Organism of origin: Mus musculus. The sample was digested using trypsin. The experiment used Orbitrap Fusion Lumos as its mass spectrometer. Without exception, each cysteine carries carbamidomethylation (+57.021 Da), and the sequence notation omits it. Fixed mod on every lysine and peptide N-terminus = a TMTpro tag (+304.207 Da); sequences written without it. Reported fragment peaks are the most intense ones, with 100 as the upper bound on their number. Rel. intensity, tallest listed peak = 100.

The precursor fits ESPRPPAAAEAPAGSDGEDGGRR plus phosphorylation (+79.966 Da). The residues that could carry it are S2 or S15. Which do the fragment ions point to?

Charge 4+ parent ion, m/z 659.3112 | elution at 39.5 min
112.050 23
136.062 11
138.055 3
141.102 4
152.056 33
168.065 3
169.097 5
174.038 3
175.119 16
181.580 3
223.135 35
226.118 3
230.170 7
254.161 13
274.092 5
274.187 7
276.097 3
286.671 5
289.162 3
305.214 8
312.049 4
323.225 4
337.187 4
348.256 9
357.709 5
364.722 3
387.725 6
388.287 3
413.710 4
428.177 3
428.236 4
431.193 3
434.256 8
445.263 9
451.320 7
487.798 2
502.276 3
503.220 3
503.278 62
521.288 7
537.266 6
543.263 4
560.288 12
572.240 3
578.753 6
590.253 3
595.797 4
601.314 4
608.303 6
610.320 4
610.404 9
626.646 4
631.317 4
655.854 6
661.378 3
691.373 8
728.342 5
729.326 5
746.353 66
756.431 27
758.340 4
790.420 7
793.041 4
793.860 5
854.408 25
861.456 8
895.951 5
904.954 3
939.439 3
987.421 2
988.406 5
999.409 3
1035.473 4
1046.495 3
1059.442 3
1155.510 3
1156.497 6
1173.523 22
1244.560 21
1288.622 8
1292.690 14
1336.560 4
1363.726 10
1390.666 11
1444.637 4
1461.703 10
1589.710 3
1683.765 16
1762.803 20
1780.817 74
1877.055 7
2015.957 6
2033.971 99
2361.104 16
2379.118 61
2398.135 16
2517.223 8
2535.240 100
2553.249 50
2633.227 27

The modification is on S2: ES(+79.97)PRPPAAAEAPAGSDGEDGGRR. What is seen for b4 at 854.408, y19 at 1780.817 and y21 at 2033.971 fits S2 and does not fit S15.

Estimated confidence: 0.99
Marked peaks: 141.10: internal PA-CO, 169.10: internal PA, 175.12: y1, 223.14: y4²⁺, 226.12: internal PAG, 254.16: internal PR, 305.21: tag ion, 337.19: internal PPAA, 428.18: internal PAGSD, 428.24: y4-NH3, 431.19: y8²⁺, 434.26: b1, 445.26: y4, 503.22: y10²⁺, 503.28: b2-H3PO4, 537.27: internal PPAAAE, 543.26: y5-NH3, 560.29: y5, 578.75: y12-NH3²⁺, 595.80: b8²⁺, 631.32: b9²⁺, 728.34: y7-H2O, 729.33: y7-NH3, 746.35: y7, 756.43: b4-H3PO4, 758.34: y16²⁺, 793.86: y17²⁺, 854.41: b4, 895.95: b16-H3PO4²⁺, 987.42: y10-H2O, 988.41: y10-NH3, 1046.50: b19-H3PO4²⁺, 1059.44: y11-NH3, 1155.51: y12-H2O, 1156.50: y12-NH3, 1173.52: y12, 1244.56: y13, 1292.69: b10-H3PO4, 1363.73: b11-H3PO4, 1390.67: b10, 1444.64: y15, 1461.70: b11, 1683.77: y18, 1762.80: y19-H2O, 1780.82: y19, 2015.96: y21-H2O, 2033.97: y21